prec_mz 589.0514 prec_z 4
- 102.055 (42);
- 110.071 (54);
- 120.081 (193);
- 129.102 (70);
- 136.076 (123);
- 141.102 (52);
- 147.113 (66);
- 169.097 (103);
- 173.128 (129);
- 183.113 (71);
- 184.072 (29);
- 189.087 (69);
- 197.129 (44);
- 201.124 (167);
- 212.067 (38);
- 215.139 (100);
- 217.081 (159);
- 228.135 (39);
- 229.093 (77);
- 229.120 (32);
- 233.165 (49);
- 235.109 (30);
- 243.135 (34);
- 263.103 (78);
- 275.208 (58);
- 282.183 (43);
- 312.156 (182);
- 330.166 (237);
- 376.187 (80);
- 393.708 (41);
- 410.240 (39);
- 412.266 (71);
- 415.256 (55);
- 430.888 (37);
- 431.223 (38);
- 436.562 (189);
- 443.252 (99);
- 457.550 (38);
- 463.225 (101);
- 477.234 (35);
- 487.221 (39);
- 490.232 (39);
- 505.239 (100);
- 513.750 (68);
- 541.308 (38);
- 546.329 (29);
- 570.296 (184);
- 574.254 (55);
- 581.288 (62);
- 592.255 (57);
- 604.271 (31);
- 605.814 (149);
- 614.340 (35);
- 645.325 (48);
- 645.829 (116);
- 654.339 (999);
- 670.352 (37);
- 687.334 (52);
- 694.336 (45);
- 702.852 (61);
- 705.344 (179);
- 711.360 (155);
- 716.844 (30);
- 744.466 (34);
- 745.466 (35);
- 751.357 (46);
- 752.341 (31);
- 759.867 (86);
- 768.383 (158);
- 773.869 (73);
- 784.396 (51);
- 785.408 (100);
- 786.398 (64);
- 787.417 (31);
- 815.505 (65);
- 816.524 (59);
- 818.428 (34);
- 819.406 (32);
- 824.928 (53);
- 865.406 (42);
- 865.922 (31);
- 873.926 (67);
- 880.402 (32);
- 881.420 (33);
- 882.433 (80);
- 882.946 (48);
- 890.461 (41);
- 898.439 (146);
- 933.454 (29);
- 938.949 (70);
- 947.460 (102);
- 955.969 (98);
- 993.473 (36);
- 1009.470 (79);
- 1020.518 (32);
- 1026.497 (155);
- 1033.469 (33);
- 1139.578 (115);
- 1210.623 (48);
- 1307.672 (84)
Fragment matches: 102.055 -> imm E; 110.071 -> imm H; 120.081 -> imm F; 129.102 -> y1-H2O; 141.102 -> internal-PA-CO; 147.113 -> y1; 169.097 -> internal-PA; 173.128 -> a2; 183.113 -> b2-H2O; 189.087 -> internal-SE-CO; 201.124 -> b2; 215.139 -> internal-EI-CO; 217.081 -> internal-SE; 228.135 -> internal-IN; 229.093 -> internal-NN; 229.120 -> internal-DI; 235.109 -> internal-FD-CO; 243.135 -> internal-EI; 263.103 -> internal-FD; 275.208 -> y2; 282.183 -> internal-PAL; 312.156 -> b3-H2O; 330.166 -> b3; 376.187 -> internal-IFD; 410.240 -> internal-PALQ; 412.266 -> y3; 415.256 -> a4; 436.562 -> y11+++; 443.252 -> b4; 477.234 -> internal-SEIF; 490.232 -> internal-FDIN; 505.239 -> y8-NH3++; 513.750 -> y8++; 541.308 -> y4; 570.296 -> y9++; 605.814 -> y10++; 645.829 -> y11-NH3++; 654.339 -> y11++; 670.352 -> y5; 687.334 -> b6-H2O; 702.852 -> y12-NH3++; 705.344 -> b6; 711.360 -> y12++; 759.867 -> y13-NH3++; 768.383 -> y13++; 784.396 -> y6; 818.428 -> b7; 824.928 -> y14++; 873.926 -> y15-NH3++; 881.420 -> y7-NH3; 882.433 -> y15++; 898.439 -> y7; 947.460 -> y16-NH3++; 955.969 -> y16++; 1009.470 -> y8-NH3; 1026.497 -> y8; 1139.578 -> y9; 1210.623 -> y10; 1307.672 -> y11
Top candidate: ISEIFDINNPALQNNEEHKK (secure)
Modifications: none
Matched intensity: 76%
Cleavages seen: 18 of 19

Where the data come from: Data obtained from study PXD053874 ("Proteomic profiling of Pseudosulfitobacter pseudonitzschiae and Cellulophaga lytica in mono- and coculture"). The study's record names Cellulophaga lytica and Pseudosulfitobacter pseudonitzschiae. Sample conditions: material: cells from agar colonies; medium: RMAR agar (1.2% agar). Cleavage enzyme: trypsin. Instrument and fragmentation method: Orbitrap Exploris 480, HCD.